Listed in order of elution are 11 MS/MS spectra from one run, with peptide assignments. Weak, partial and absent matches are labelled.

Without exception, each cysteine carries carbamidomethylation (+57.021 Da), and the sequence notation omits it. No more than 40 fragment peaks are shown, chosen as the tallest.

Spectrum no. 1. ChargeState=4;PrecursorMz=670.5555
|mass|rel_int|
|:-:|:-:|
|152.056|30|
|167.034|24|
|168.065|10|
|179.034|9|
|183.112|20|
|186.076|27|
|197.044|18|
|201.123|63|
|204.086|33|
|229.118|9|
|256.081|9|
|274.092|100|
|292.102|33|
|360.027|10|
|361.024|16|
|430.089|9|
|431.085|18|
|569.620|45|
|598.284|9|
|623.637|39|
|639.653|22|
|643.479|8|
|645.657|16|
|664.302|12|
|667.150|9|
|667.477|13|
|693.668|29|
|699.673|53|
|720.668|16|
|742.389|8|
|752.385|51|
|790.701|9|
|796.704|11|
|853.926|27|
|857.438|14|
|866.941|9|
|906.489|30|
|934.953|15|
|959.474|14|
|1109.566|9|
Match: none found
Precursor neutral mass: 2678.193 Da

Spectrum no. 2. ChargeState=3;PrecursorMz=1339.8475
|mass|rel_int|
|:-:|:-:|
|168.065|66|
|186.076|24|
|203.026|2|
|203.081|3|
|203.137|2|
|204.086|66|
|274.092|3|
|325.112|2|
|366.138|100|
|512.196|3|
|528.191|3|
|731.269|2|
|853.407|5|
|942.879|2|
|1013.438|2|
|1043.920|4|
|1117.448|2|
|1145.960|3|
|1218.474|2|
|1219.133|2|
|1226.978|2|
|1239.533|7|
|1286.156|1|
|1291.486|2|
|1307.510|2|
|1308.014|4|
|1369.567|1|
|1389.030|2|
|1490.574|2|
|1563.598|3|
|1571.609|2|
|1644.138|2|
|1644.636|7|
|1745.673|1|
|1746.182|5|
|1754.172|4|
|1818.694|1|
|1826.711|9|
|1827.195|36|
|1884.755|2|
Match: GPNCSEPECPGNCHLR with an N-glycan of about 2134 Da, composition not settled
Assignment confidence: 90%
Precursor neutral mass: 4016.521 Da
Ions assigned:
mz,ion
168.065,oxonium HexNAc-2H2O
186.076,oxonium HexNAc-H2O
204.086,oxonium HexNAc
366.138,oxonium HexHexNAc
512.196,oxonium HexHexNAcFuc
528.191,oxonium Hex2HexNAc
853.407,y7
1013.438,y8
1043.920,Y1++
1218.474,Y2+Fuc++
1239.533,y10
1307.510,Y4++
1308.014,Y4++ isotope
1826.711,y15

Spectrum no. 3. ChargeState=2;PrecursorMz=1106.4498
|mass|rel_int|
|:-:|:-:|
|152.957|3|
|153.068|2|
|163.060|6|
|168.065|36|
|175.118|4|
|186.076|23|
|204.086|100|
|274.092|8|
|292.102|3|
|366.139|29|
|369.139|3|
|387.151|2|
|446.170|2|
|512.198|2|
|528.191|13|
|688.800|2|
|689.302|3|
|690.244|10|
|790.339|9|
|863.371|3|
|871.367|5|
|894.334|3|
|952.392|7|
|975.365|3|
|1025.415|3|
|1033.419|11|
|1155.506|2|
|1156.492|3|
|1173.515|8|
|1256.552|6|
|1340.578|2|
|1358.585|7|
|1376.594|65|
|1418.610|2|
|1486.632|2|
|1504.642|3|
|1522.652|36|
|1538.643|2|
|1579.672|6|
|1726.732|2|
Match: EEQFNSTYR with an N-glycan of about 1038 Da, composition not settled
Assignment confidence: 90%
Precursor neutral mass: 2210.885 Da
Ions assigned:
mz,ion
168.065,oxonium HexNAc-2H2O
175.118,y1
186.076,oxonium HexNAc-H2O
204.086,oxonium HexNAc
366.139,oxonium HexHexNAc
369.139,b3-H2O
387.151,b3
512.198,oxonium HexHexNAcFuc
528.191,oxonium Hex2HexNAc
688.800,Y1++
689.302,Y1++ isotope
790.339,Y2++
863.371,Y2+Fuc++
871.367,Y3++
952.392,Y4++
1033.419,Y5++
1173.515,Y0
1376.594,Y1
1522.652,Y1+Fuc
1579.672,Y2

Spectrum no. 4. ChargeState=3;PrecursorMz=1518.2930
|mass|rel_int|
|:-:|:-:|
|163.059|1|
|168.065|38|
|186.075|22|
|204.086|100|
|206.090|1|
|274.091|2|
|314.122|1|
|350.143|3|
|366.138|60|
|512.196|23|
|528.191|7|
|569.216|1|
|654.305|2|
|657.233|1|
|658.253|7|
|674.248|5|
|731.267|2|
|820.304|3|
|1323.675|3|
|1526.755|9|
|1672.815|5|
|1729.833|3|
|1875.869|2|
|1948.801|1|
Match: not identified
Precursor neutral mass: 4551.857 Da

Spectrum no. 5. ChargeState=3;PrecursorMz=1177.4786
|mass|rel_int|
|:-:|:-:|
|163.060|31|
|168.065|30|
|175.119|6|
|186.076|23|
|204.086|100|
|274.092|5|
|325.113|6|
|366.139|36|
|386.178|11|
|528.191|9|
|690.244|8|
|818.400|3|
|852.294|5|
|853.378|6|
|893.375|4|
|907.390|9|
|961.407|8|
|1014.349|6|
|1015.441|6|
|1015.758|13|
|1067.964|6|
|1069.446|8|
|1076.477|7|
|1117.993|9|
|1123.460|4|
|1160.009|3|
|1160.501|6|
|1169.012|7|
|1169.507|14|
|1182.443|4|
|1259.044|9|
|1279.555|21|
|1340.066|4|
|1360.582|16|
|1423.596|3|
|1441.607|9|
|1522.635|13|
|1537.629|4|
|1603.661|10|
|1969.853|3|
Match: RNDAGSYECEIQNPASANR with an N-glycan of about 1378 Da, composition not settled
Assignment confidence: 90%
Precursor neutral mass: 3529.414 Da
Ions assigned:
mz,ion
168.065,oxonium HexNAc-2H2O
175.119,y1
186.076,oxonium HexNAc-H2O
204.086,oxonium HexNAc
366.139,oxonium HexHexNAc
386.178,b3
528.191,oxonium Hex2HexNAc
893.375,b8
907.390,Y3+++
961.407,Y4+++
1076.477,Y0++
1182.443,b10
1279.555,Y2++
1360.582,Y3++
1423.596,b12
1441.607,Y4++
1522.635,Y5++
1537.629,b13

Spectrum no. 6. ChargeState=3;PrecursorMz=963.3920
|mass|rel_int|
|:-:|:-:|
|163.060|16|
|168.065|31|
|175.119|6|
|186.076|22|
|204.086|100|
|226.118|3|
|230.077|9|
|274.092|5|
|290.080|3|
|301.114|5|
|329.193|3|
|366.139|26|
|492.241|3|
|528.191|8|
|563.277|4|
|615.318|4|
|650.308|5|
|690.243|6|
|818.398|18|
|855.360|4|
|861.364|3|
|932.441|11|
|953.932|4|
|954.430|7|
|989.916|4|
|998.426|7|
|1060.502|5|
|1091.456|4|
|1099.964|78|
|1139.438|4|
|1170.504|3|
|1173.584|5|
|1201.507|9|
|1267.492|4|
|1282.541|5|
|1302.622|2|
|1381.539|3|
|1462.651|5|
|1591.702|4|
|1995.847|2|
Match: NDAGSYECEIQNPASANR with an N-glycan of about 892 Da, composition not settled
Assignment confidence: 90%
Precursor neutral mass: 2887.154 Da
Ions assigned:
mz,ion
168.065,oxonium HexNAc-2H2O
175.119,y1
186.076,oxonium HexNAc-H2O
204.086,oxonium HexNAc
230.077,b2
290.080,internal EC
301.114,b3
366.139,oxonium HexHexNAc
528.191,oxonium Hex2HexNAc
615.318,y6
855.360,Y3+++
998.426,Y0++
1099.964,Y1++
1139.438,b10
1201.507,Y2++
1267.492,b11
1282.541,Y3++
1381.539,b12
1995.847,Y0

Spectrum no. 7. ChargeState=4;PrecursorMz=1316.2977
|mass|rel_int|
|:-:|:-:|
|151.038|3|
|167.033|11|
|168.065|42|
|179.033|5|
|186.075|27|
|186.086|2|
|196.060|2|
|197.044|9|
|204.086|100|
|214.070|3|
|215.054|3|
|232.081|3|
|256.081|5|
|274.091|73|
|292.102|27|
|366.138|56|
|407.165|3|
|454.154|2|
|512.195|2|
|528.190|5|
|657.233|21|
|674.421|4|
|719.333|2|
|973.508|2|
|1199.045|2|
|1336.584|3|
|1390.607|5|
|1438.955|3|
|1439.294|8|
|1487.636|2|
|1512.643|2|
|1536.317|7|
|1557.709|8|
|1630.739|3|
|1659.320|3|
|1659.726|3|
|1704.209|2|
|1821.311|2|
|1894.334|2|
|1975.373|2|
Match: unidentified
Precursor neutral mass: 5261.162 Da

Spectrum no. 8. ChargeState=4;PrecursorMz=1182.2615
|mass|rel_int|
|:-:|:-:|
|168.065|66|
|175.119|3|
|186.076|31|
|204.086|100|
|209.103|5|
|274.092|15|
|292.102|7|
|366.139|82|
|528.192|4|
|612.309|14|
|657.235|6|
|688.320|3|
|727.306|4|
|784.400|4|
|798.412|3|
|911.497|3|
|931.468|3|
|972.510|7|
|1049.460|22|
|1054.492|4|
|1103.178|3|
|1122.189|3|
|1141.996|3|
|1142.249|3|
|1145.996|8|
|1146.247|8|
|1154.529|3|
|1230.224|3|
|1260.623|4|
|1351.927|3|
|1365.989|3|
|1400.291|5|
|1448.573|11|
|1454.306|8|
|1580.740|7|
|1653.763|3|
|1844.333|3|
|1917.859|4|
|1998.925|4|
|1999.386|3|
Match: HAELSFVFLTDGVTGNDSLHESAHSMR with an N-glycan of about 1769 Da, composition not settled
Assignment confidence: 90%
Precursor neutral mass: 4725.017 Da
Ions assigned:
mz,ion
168.065,oxonium HexNAc-2H2O
175.119,y1
186.076,oxonium HexNAc-H2O
204.086,oxonium HexNAc
209.103,b2
366.139,oxonium HexHexNAc
528.192,oxonium Hex2HexNAc
688.320,y6
784.400,b7
931.468,b8
1154.529,y10
1260.623,b11
1580.740,Y1++
1653.763,Y1+Fuc++
1844.333,Y4++

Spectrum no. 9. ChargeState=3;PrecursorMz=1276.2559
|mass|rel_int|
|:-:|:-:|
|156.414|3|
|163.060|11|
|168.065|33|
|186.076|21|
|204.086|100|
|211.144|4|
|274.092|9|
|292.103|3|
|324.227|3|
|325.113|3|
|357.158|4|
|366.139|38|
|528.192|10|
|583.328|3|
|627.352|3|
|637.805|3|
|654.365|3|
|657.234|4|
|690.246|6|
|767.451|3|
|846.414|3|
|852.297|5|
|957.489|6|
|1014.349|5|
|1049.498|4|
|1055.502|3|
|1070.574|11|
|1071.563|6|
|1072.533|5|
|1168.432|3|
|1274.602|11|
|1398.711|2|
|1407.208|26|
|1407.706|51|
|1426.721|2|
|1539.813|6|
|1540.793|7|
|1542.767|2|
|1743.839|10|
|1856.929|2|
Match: none found
Precursor neutral mass: 3825.746 Da

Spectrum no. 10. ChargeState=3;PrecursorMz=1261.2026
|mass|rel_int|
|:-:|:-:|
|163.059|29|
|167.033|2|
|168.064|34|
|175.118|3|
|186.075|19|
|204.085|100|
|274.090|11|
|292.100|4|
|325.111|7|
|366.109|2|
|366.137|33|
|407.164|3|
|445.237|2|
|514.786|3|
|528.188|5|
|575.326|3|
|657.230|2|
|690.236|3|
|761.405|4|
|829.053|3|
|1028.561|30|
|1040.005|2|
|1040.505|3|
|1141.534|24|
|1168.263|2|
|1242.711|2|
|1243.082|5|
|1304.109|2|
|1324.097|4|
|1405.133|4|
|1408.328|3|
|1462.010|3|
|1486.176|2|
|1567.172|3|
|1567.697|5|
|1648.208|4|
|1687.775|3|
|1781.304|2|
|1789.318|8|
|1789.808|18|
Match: TGYSGPNCTIPGLWTWLR plus an N-glycan near 1703 Da; its composition is open
Assignment confidence: 90%
Precursor neutral mass: 3780.586 Da
Ions assigned:
mz,ion
168.064,oxonium HexNAc-2H2O
175.118,y1
186.075,oxonium HexNAc-H2O
204.085,oxonium HexNAc
366.137,oxonium HexHexNAc
514.786,y8++
528.188,oxonium Hex2HexNAc
575.326,y4
761.405,y5
829.053,Y2+++
1028.561,y8
1040.005,Y0++
1040.505,Y0++ isotope
1141.534,Y1++
1243.082,Y2++
1324.097,Y3++
1405.133,Y4++

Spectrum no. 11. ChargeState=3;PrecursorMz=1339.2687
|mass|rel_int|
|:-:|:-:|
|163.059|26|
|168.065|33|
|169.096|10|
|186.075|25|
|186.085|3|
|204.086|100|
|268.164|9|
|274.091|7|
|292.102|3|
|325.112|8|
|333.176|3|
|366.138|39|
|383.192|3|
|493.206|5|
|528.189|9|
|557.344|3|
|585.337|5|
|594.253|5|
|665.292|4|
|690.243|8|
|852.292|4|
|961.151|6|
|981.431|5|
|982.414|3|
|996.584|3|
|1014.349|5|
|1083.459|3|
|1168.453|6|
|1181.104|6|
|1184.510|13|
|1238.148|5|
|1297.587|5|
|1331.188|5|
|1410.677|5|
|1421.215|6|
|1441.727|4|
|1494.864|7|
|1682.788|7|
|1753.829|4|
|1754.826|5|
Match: GLFPAVLNLASNALITTNATCGEK plus an N-glycan near 1541 Da; its composition is open
Assignment confidence: 90%
Precursor neutral mass: 4014.784 Da
Ions assigned:
mz,ion
168.065,oxonium HexNAc-2H2O
169.096,internal PA
186.075,oxonium HexNAc-H2O
186.085,internal NA
204.086,oxonium HexNAc
268.164,internal PAV
333.176,y3
366.138,oxonium HexHexNAc
493.206,y4
528.189,oxonium Hex2HexNAc
557.344,a6
585.337,b6
594.253,y5
665.292,y6
961.151,Y2+++
981.431,y9
996.584,b10
1238.148,Y0++
1494.864,b15

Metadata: Proteins digested either in solution (ISD) or by protein aggregation capture (PAC); optional plasma pretreatments coded SMSC and RPR; LC-MS/MS proteomics. Digestion protease: trypsin. Acquired with HCD fragmentation.